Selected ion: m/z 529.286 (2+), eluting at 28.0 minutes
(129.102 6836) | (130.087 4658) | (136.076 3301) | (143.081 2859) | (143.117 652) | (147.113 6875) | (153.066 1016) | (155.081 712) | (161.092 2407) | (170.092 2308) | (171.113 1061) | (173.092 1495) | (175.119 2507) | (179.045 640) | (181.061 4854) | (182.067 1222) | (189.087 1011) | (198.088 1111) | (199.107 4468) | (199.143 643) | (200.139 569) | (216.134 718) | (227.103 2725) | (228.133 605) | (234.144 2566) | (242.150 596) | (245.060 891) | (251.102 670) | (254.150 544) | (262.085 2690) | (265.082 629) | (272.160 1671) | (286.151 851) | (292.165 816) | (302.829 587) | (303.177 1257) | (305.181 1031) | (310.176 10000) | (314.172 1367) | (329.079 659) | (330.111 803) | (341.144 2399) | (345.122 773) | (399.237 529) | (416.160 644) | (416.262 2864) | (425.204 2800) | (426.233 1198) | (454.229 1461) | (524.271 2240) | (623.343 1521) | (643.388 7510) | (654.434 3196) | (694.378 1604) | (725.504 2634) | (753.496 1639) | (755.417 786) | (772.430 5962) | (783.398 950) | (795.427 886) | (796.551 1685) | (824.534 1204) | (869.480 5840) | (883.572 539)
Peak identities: 643.388 is y5 | 772.430 is y6 | 869.480 is y7 | 416.262 is y3 | 175.119 is y1 | 161.092 is a2 | 341.144 is PEN internal | 454.229 is PENI internal | 303.177 is y2 | 426.233 is y7-H2O++ | 189.087 is b2 | 286.151 is y2-NH3 | 399.237 is y3-NH3
Candidate: STPENIIQR - secure, 99%
Mods: none | Calculated monoisotopic mass: 1056.5564 Da | Bonds covered: 6 of 8 | Protein's organism: Proteus mirabilis
Another precursor seems to contribute: NM(ox)TAVVDYK, 2+, precursor 528.76. Ions: 147.113 is y1 | 262.085 is b2 | 310.176 is y2 | 425.204 is y3 | 524.271 is y4 | 623.343 is y5 | 694.378 is y6 | 795.427 is y7

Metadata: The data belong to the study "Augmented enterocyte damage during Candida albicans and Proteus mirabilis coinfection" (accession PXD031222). Organisms in this study: Candida albicans and Proteus mirabilis HI4320. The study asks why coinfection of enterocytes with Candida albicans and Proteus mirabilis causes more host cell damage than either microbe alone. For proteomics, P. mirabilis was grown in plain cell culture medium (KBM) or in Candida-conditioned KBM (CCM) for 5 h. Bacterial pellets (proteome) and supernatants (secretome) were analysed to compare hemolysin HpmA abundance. Enzyme: trypsin. Source instrument: Q Exactive HF.